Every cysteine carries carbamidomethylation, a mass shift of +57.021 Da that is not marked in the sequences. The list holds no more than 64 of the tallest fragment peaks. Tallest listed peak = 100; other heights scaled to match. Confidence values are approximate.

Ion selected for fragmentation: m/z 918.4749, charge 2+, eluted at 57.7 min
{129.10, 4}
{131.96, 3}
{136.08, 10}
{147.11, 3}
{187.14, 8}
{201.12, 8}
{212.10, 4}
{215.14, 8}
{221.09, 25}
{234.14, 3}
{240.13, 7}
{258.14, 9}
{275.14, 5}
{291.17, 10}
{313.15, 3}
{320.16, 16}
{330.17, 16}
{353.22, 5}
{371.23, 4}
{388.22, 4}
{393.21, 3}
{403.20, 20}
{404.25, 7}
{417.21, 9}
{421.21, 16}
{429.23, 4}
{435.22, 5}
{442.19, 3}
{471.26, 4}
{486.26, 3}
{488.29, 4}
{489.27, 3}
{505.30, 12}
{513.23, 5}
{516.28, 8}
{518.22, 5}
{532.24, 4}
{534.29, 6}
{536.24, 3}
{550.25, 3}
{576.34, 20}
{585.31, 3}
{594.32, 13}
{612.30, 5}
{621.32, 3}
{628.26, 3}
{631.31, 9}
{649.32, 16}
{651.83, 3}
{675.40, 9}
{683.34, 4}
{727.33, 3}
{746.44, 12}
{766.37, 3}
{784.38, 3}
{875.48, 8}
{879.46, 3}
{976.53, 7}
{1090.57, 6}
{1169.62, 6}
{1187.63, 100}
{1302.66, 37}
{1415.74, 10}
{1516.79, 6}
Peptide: YGVTLDPNTEAVATLGSK - confident
Molecular formula: C80H130N20O29; Theoretical neutral mass: 1834.9313 Da; Mass error: +2.2 ppm; Share of listed intensity explained: 86%; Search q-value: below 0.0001; Measured neutral mass: 1834.935 Da
Fragment matches: [(129.10, "y1-H2O"), (136.08, "Y immonium"), (147.11, "y1"), (187.14, "int TL-CO"), (201.12, "int VT"), (212.10, "int PN"), (215.14, "int TL"), (221.09, "b2"), (234.14, "y2"), (240.13, "int GVT-H2O"), (258.14, "int GVT"), (291.17, "y3"), (313.15, "int PNT"), (320.16, "b3"), (330.17, "int TLD"), (371.23, "int GVTL"), (393.21, "a4"), (403.20, "b4-H2O"), (404.25, "y4"), (421.21, "b4"), (429.23, "int VTLD"), (442.19, "int PNTE"), (505.30, "y5"), (513.23, "int PNTEA"), (516.28, "b5-H2O"), (534.29, "b5"), (576.34, "y6"), (585.31, "y12-H2O++"), (594.32, "y12++"), (612.30, "int PNTEAV"), (621.32, "a6"), (631.31, "b6-H2O"), (649.32, "b6"), (651.83, "y13++"), (675.40, "y7"), (746.44, "y8"), (875.48, "y9"), (976.53, "y10"), (1090.57, "y11"), (1169.62, "y12-H2O"), (1187.63, "y12"), (1302.66, "y13"), (1415.74, "y14"), (1516.79, "y15")]

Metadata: The study covers Sulfurospirillum multivorans and Sulfurospirillum cavolei NBRC 109482. Sample conditions: material: cells; extract: crude extract, short SDS gel cleanup. Digestion: trypsin. Instrument: Orbitrap Fusion, HCD.